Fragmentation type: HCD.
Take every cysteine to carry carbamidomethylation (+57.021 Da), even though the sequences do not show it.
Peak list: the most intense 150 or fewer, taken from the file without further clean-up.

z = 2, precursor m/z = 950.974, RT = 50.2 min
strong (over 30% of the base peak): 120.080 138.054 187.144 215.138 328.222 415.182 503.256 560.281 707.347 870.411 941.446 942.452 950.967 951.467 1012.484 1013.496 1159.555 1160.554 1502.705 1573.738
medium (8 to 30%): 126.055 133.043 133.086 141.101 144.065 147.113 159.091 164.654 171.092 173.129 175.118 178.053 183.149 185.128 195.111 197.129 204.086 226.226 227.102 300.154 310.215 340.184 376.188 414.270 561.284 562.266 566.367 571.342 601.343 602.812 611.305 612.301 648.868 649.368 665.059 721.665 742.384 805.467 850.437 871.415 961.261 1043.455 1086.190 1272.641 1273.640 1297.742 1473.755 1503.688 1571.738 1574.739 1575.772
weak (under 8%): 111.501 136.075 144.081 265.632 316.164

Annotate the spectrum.
| m/z | ion |
|---|---|
| 120.08 | Imm-F |
| 136.08 | Imm-Y |
| 175.12 | y1 |
| 185.13 | internal-LA |
| 187.14 | a2 |
| 197.13 | b2-H2O |
| 215.14 | b2 |
| 300.15 | internal-LAD |
| 310.22 | b3-H2O |
| 328.22 | b3 |
| 376.19 | internal-DLF |
| 415.18 | internal-LADD |
| 503.26 | y5 |
| 560.28 | y6 |
| 561.28 | y6 13C |
| 611.31 | b6-H2O |
| 707.35 | y7 |
| 742.38 | b7 |
| 870.41 | y8 |
| 871.42 | y8 13C |
| 941.45 | y9 |
| 942.45 | y9 13C |
| 1012.48 | y10 |
| 1013.50 | y10 13C |
| 1159.56 | y11 |
| 1160.55 | y11 13C |
| 1272.64 | y12 |
| 1273.64 | y12 13C |
| 1502.71 | y14 |
| 1573.74 | y15 |
| 1574.74 | y15 13C |

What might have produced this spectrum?
TLLADDLFAAYFGPGSSR
Conf.: 99%

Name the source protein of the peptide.
von Willebrand factor A domain-containing protein 7 (VWA7, Q9Y334), residues 81 to 98.